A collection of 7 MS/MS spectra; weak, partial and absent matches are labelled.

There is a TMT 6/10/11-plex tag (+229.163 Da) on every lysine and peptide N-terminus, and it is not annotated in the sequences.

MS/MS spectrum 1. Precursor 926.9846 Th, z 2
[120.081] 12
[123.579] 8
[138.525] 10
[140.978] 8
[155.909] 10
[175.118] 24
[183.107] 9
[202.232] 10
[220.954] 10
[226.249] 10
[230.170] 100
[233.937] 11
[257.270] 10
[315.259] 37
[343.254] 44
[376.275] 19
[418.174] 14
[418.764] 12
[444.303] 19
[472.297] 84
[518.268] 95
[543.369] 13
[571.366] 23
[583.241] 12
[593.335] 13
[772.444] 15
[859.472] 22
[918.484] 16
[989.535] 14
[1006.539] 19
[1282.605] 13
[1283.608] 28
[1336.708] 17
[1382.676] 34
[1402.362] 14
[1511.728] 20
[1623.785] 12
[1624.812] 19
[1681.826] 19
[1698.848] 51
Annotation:
ion	m/z
immonium F	120.081
y(1)	175.118
tag ion	230.170
a(1)	315.259
b(1)	343.254
a(2)	444.303
b(2)	472.297
y(5)	518.268
a(3)	543.369
b(3)	571.366
b(5)	772.444
b(6)	859.472
b(7)	1006.539
y(12)	1282.605
Top candidate: LEVSNSFLTDASQGR
Assignment confidence: 99%
Modifications: only the fixed ones
Elemental formula: C76[13C]4H130N21[15N]O28
Explained intensity: 56%
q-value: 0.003
Observed mass: 1851.955 Da

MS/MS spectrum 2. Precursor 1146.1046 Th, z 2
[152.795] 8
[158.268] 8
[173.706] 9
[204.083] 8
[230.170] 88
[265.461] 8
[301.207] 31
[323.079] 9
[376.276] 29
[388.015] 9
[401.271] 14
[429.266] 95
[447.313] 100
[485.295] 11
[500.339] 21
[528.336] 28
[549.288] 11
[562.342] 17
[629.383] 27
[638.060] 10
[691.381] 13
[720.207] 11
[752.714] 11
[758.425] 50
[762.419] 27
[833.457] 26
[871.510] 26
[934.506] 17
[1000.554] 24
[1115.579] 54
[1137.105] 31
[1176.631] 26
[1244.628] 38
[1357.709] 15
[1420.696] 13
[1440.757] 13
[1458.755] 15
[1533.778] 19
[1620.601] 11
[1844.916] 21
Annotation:
ion	m/z
tag ion	230.170
b(1)	301.207
y(1)	376.276
a(2)	401.271
b(2)	429.266
y(2)	447.313
a(3)	500.339
b(3)	528.336
y(3)	562.342
b(4)	629.383
y(4)	691.381
b(5)	758.425
y(5)	762.419
y(6)	833.457
b(6)	871.510
y(7)	934.506
b(7)	1000.554
b(8)	1115.579
p-H2O²⁺	1137.105
y(9)	1176.631
b(9)	1244.628
b(10)	1357.709
y(11)	1420.696
b(11)	1458.755
y(12)	1533.778
Top candidate: AQVTELEDELTAAEDAK
Assignment confidence: 99%
Modifications: only the fixed ones
Elemental formula: C92[13C]8H165N21[15N]2O37
Explained intensity: 84%
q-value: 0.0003
Observed mass: 2290.195 Da

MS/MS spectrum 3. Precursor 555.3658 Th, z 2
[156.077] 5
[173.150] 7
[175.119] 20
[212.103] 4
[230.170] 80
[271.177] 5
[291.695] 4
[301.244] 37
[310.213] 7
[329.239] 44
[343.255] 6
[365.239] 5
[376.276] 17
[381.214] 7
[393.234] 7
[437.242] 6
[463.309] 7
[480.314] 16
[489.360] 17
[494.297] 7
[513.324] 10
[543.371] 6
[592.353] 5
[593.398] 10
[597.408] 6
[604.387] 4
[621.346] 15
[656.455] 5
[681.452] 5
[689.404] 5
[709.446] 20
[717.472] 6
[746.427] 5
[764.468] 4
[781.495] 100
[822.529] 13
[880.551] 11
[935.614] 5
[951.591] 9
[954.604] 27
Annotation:
ion	m/z
y(1)	175.119
tag ion	230.170
y(2)-NH3	271.177
a(1)	301.244
PVL internal	310.213
b(1)	329.239
PSPV internal	381.214
PSPVL internal	494.297
b(3)	513.324
y(5)	597.408
a(5)	681.452
b(5)	709.446
y(7)-NH3	764.468
y(7)	781.495
b(6)	822.529
b(7)	935.614
Top candidate: VPSPVLIR
Assignment confidence: 95%
Modifications: only the fixed ones
Elemental formula: C49[13C]4H93N12[15N]O12
Explained intensity: 64%
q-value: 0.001
Observed mass: 1108.717 Da

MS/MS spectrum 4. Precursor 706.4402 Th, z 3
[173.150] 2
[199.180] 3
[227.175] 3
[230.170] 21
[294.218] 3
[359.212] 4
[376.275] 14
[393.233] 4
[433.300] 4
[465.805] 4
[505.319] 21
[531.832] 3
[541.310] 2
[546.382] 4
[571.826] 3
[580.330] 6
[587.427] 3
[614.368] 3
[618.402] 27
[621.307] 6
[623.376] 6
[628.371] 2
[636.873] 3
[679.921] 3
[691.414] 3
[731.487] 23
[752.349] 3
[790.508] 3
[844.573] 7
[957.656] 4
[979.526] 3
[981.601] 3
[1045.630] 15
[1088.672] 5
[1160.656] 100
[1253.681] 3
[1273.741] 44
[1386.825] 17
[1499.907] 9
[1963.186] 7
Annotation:
ion	m/z
LI-CO internal	199.180
LI internal	227.175
tag ion	230.170
b(1)²⁺	294.218
y(1)	376.275
b(4)²⁺	465.805
y(2)	505.319
b(6)-H2O²⁺	571.826
b(1)	587.427
y(3)	618.402
b(7)-H2O²⁺	628.371
y(4)	731.487
y(5)	844.573
y(6)	957.656
b(5)	1045.630
b(6)	1160.656
b(7)	1273.741
b(8)	1386.825
b(9)	1499.907
Top candidate: KLTEDDLILLEK
Assignment confidence: 99%
Modifications: only the fixed ones
Elemental formula: C88[13C]12H172N17[15N]3O28
Explained intensity: 81%
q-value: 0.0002
Observed mass: 2116.299 Da

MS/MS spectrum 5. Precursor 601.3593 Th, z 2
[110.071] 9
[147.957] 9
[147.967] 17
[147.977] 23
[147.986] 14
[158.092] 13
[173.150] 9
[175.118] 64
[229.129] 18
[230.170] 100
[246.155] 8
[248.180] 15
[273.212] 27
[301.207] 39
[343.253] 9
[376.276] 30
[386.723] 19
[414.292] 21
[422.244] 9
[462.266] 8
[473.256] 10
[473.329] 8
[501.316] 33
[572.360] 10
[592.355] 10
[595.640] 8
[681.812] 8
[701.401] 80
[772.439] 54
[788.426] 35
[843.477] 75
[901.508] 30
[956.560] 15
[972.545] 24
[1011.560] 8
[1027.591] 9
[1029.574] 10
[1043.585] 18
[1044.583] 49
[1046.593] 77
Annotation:
ion	m/z
y(1)-NH3	158.092
y(1)	175.118
y(2)-NH3	229.129
tag ion	230.170
y(2)	246.155
a(1)	273.212
b(1)	301.207
b(2)	414.292
a(3)	473.329
b(4)	572.360
p-H2O²⁺	592.355
b(5)	701.401
b(6)	772.439
y(8)	788.426
b(7)	843.477
y(9)	901.508
b(8)	956.560
b(9)	1027.591
Top candidate: ALSAEAALAR
Assignment confidence: 99%
Modifications: only the fixed ones
Elemental formula: C49[13C]4H93N14[15N]O16
Explained intensity: 60%
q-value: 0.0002
Observed mass: 1200.704 Da

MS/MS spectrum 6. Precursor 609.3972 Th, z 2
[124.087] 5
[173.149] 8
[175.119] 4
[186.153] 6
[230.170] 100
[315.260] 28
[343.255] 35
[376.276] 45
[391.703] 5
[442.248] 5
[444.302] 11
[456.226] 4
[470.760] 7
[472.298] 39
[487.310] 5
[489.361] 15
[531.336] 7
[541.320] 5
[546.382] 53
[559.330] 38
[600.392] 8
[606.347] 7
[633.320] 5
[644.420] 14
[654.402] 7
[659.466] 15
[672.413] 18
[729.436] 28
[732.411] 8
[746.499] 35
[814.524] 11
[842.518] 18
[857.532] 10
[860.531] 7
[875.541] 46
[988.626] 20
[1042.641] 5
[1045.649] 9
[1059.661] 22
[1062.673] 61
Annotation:
ion	m/z
tag ion	230.170
a(1)	315.260
b(1)	343.255
y(1)	376.276
a(2)	444.302
b(2)	472.298
y(2)	489.361
a(3)	531.336
b(3)-H2O	541.320
y(3)	546.382
b(3)	559.330
p-H2O²⁺	600.392
a(4)	644.420
b(4)-H2O	654.402
y(4)	659.466
b(4)	672.413
b(5)	729.436
y(5)	746.499
a(6)	814.524
b(6)	842.518
y(6)-H2O	857.532
y(6)	875.541
Top candidate: IESIGLK
Assignment confidence: 50%
Other candidates: IESLGIK [50%]
Observed mass: 1216.780 Da

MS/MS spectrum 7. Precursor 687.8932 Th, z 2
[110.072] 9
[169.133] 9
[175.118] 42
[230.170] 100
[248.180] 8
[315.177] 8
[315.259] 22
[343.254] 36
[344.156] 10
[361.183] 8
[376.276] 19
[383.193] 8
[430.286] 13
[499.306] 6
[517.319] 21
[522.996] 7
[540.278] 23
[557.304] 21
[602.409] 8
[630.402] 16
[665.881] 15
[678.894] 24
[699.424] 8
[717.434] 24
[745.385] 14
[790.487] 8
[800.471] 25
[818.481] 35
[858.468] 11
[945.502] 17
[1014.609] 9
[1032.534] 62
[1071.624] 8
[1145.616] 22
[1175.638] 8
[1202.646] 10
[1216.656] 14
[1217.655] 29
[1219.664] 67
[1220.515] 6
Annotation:
ion	m/z
y(1)	175.118
tag ion	230.170
a(1)	315.259
b(1)	343.254
y(3)-NH3	344.156
y(3)	361.183
PVGE internal	383.193
b(2)	430.286
b(3)-H2O	499.306
b(3)	517.319
y(5)-NH3	540.278
y(5)	557.304
a(4)	602.409
b(4)	630.402
p-H2O²⁺	678.894
b(5)-H2O	699.424
b(5)	717.434
y(7)	745.385
a(6)	790.487
b(6)-H2O	800.471
b(6)	818.481
y(8)	858.468
y(9)	945.502
b(8)	1014.609
y(10)	1032.534
b(9)	1071.624
Top candidate: LSSLSTPVGER
Assignment confidence: 99%
Modifications: only the fixed ones
Elemental formula: C56[13C]4H104N15[15N]O20
Explained intensity: 72%
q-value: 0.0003
Observed mass: 1373.772 Da

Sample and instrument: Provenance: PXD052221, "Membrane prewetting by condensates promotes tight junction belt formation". Sample: Canis lupus familiaris. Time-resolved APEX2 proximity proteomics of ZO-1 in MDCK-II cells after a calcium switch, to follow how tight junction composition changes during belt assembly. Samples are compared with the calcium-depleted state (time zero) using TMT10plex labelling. Proteins were subjected to digestion with trypsin. Measured on Orbitrap Fusion Lumos.